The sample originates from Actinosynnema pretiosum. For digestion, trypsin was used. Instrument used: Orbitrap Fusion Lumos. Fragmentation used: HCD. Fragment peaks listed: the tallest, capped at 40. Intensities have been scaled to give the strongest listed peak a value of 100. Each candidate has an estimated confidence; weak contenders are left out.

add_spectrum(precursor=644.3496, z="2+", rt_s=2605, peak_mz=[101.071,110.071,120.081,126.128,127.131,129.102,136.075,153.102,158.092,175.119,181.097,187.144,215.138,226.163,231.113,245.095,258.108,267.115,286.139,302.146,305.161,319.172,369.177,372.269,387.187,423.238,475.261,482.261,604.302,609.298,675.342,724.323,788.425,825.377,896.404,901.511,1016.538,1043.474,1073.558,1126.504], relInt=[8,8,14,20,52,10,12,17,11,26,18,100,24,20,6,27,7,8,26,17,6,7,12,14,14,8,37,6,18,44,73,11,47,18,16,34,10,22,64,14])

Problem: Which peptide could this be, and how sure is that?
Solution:
1. TLGDLIAEGVSGR, 0.99

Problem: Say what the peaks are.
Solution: 158.092 = y1-NH3, 175.119 = y1, 187.144 = a2, 215.138 = b2, 258.108 = internal-AEG, 286.139 = internal-LGD, 302.146 = y3-NH3, 319.172 = y3, 369.177 = b4-H2O, 387.187 = b4, 475.261 = y5, 482.261 = b5-H2O, 604.302 = y6, 675.342 = y7, 788.425 = y8, 901.511 = y9, 1016.538 = y10, 1073.558 = y11

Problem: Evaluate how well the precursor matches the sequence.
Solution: From the calculated m/z, 644.3488, an error of +1.3 ppm follows.

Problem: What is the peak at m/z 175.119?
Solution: Ion: y1. m/z: 175.119. Corresponds to the last residue (R), charge 1+.

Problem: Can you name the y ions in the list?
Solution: y1, y3, y5, y6, y7, y8, y9, y10 and y11.